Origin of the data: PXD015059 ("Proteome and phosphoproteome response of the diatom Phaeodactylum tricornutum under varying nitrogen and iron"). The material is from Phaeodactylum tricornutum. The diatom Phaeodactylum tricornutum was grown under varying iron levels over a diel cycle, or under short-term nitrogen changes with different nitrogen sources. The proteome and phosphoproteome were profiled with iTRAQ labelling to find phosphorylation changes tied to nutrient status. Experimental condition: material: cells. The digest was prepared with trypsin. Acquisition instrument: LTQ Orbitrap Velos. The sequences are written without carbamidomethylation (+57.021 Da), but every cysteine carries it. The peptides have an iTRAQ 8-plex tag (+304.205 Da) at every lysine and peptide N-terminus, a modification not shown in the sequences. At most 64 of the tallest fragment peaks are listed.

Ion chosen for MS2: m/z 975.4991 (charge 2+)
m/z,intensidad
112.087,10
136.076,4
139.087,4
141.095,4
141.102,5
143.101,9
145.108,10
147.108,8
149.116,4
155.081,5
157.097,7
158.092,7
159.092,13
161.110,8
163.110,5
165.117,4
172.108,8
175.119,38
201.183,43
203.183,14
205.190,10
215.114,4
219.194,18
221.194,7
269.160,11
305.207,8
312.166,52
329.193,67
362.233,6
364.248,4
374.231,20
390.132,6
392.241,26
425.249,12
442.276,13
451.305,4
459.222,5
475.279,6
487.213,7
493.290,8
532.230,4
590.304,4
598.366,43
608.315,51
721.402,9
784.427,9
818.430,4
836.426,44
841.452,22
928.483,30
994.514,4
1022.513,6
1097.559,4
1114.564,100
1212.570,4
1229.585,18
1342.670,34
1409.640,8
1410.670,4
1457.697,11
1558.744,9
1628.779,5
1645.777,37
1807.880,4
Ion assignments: 175.119 (y1 +R), 329.193 (y3 +PG), 442.276 (y4 +L), 598.366 (y6 +GV), 784.427 (y8 +GE), 841.452 (y9 +G), 928.483 (y10 +S), 1114.564 (y11 +W), 1229.585 (y12 +D), 1342.670 (y13 +L), 1457.697 (y14 +D), 1558.744 (y15 +T), 392.241 (b1 +S), 493.290 (b2 +T), 608.315 (b3 +D), 721.402 (b4 +L), 836.426 (b5 +D), 1022.513 (b6 +W), 1409.640 (b11), 158.092 (y1-NH3), 215.114 (y2-NH3), 312.166 (y3-NH3), 425.249 (y4-NH3), 1212.570 (y12-NH3), 475.279 (b2-H2O), 590.304 (b3-H2O), 364.248 (a1), 994.514 (a6), 155.081 (internal PG), 157.097 (internal GV), 112.087 (Imm-R-NH3), 159.092 (Imm-W)
Match: STDLDWSGGEGVLPGR
Posterior probability: 99%
Not ruled out: none close
Modified residues: only the fixed ones
Chemical formula: C77[13C]7H132N23[15N]O29
Bonds covered: 13 of 15
Protein's organism: Phaeodactylum tricornutum